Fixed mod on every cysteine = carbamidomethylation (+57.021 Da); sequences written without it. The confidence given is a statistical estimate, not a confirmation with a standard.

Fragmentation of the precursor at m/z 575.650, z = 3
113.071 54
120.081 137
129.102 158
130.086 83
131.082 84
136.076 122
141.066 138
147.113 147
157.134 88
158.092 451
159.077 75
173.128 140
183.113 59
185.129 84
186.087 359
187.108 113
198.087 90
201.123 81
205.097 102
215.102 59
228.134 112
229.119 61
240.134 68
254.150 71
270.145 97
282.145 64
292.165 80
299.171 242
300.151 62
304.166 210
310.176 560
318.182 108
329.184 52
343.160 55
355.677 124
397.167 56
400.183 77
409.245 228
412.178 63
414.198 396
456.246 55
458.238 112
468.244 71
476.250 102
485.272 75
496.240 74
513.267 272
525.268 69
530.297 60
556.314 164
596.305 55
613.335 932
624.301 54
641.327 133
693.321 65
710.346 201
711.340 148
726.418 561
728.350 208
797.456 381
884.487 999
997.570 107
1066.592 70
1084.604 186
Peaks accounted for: y(1) (147.11), y(2) (310.18), y(3) (409.25), y(4) (556.31), y(5) (613.34), y(6) (726.42), y(7) (797.46), y(8) (884.49), y(9) (997.57), y(10) (1084.60), b(2) (186.09), b(3) (299.17), b(4) (414.20), b(5) (513.27), b(6) (641.33), b(7) (728.35), y(1)-H2O (129.10), y(1)-NH3 (130.09), y(2)-H2O (292.17), y(4)-NH3²⁺ (270.15), y(5)-NH3 (596.31), y(10)-H2O (1066.59), b(3)-NH3 (282.15), b(4)-NH3 (397.17), b(5)-NH3 (496.24), b(6)-NH3 (624.30), b(7)-H2O (710.35), a(2) (158.09), a(5) (485.27), internal SA-CO (131.08), internal SA-H2O (141.07), internal AL-CO (157.13), internal SA (159.08), internal SL-CO (173.13), internal SL-H2O (183.11), internal AL (185.13), internal DV-CO (187.11), internal SL (201.12), internal GF (205.10), internal DV (215.10), internal VQ (228.13), internal LD (229.12), internal GFV (304.17), internal LGF (318.18), internal QSL (329.18), internal DVQ (343.16), internal LDVQ (456.25), immonium F (120.08), immonium Y (136.08)
First choice: NALDVQSLSALGFVYK
Match probability: 90%
Other contenders: -
Modified residues: none
Elemental formula: C79H125N19O24
Monoisotopic mass: 1723.9145 Da
Bond coverage: 14 of 15
Protein match: Interferon-induced protein with tetratricopeptide repeats 5 (IFIT5, Q13325)
Location: 431-446
Taxon: Homo sapiens

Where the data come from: Biological source: Homo sapiens. The technique used to fragment the peptides was HCD.